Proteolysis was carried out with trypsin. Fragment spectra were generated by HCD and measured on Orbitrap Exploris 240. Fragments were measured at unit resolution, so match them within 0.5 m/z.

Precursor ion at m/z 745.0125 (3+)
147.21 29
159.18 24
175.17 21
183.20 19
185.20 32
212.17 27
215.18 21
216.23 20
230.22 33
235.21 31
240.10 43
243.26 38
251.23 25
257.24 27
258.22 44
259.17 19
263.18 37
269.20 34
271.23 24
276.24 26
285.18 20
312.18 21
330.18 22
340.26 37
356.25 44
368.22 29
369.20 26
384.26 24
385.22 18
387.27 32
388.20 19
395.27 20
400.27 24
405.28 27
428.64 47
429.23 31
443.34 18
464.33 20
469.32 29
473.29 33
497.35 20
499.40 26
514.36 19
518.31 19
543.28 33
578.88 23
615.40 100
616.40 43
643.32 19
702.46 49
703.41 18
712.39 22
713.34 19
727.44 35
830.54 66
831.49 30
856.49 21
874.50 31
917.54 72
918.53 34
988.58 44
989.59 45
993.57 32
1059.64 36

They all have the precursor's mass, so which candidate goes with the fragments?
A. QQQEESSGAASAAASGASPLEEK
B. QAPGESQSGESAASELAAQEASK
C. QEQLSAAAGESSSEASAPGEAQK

The answer is QQQEESSGAASAAASGASPLEEK, option A. b and y ions matched to peaks: 17 for A, 2 for B and 6 for C.

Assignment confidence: near certain, 99%
Assignments:
- 147.21: y(1)
- 257.24: b(2)
- 276.24: y(2)
- 368.22: b(3)-NH3
- 387.27: y(7) 2+ or y(3)-H2O
- 405.28: y(3)
- 497.35: b(4)-NH3
- 514.36: b(4)
- 518.31: y(4)
- 543.28: b(11)-H2O 2+
- 578.88: b(12)-H2O 2+
- 615.40: y(5)
- 616.40: y(5) iso1
- 643.32: b(5)
- 702.46: y(6)
- 703.41: y(6) iso1
- 712.39: b(6)-H2O
- 830.54: y(8)
- 831.49: y(8) iso1
- 856.49: b(8)-H2O
- 874.50: b(8)
- 917.54: y(9)
- 918.53: y(9) iso1
- 988.58: y(10)
- 1059.64: y(11)